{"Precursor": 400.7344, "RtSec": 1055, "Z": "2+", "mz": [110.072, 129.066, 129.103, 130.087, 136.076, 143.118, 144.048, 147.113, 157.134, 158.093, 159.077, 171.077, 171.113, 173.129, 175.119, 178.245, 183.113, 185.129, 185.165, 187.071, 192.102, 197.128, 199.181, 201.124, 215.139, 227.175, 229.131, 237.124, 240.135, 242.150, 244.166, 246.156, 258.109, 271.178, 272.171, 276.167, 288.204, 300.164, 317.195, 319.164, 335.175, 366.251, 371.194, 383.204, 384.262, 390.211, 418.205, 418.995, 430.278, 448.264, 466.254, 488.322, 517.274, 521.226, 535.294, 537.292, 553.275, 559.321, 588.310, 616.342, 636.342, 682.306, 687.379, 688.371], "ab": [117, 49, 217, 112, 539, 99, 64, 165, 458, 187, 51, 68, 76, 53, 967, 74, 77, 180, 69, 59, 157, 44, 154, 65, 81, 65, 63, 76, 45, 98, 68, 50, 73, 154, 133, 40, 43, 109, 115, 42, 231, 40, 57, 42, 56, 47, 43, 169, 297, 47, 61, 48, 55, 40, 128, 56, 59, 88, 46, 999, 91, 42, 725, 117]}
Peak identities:
175.12: y1+
246.16: y2+
317.20: y3+
430.28: y4+
559.32: y5+
616.34: y6+
687.38: y7+
185.13: b2+
242.15: b3+
371.19: b4+
158.09: y1-NH3+
229.13: y2-NH3+
300.16: y3-NH3+
157.13: a2+
129.07: AG internal
159.08: GE-CO internal
187.07: GE internal
258.11: AGE internal
Likeliest peptide: LAGEIAAR [0.99]
Modified residues: none
Molecular formula: C34H61N11O11
Theoretical neutral mass: 799.4552 Da
Mass error: -1.2 ppm
Bonds covered: 7 of 7
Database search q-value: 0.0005
Observed mass: 799.454 Da
Order not fixed by the main ion series: none

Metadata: The sample was taken from Moorella thermoacetica ATCC 39073. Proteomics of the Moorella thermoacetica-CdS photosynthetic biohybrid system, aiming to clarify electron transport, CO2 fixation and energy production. The sample: strain: ATCC 39073. Proteins were subjected to digestion with trypsin. Instrument and fragmentation method: Orbitrap Fusion Lumos, HCD.